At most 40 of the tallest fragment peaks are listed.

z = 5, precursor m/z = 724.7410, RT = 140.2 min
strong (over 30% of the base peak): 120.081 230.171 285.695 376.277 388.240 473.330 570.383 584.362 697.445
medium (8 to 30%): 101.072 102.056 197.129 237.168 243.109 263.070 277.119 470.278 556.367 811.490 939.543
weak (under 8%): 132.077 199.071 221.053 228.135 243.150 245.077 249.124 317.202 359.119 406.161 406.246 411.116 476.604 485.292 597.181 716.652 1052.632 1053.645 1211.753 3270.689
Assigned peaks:
y1: 376.277
y2: 473.330
y2(2+): 237.168
y3: 570.383
y3(2+): 285.695
b1: 317.202
b2: 388.240
b3: 485.292
b4: 584.362
b5: 697.445
b6: 811.490
b7: 939.543
b8: 1052.632
a4: 556.367
int PV: 197.129
int LN: 228.135
int NQ: 243.109
int DE: 245.077
int FE-CO: 249.124
int DM(+15.99): 263.070
int FE: 277.119
int DEN: 359.119
int FEE: 406.161
imm(Q): 101.072
imm(E): 102.056
imm(F): 120.081
intact tag: 230.171
Peptide matches:
1) (+229.16)-SAPVLNQIFEEGES(+79.97)DDEFDM(+15.99)DENLPPK(+229.16)	probable
Modified residues: a TMT 6/10/11-plex tag on the N-terminus, phosphorylation on S14, oxidation on M20 and a TMT 6/10/11-plex tag on K27 | Chemical formula: C148[13C]8H238N33[15N]2O59PS | Theoretical neutral mass: 3618.6367 Da | Error: +8.8 ppm | Matched intensity: 91% | Bond coverage: 11 of 26 | Measured neutral mass: 3618.669 Da | Order not fixed by the main ion series: F9-L24

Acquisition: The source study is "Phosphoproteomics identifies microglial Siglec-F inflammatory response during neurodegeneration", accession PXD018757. The sample is from Mus musculus. Experimental condition: method: TMT labelled, phosphopeptide enrichment, LC-MS/MS. The peptides come from proteins digested with trypsin. The spectra were recorded with HCD fragmentation.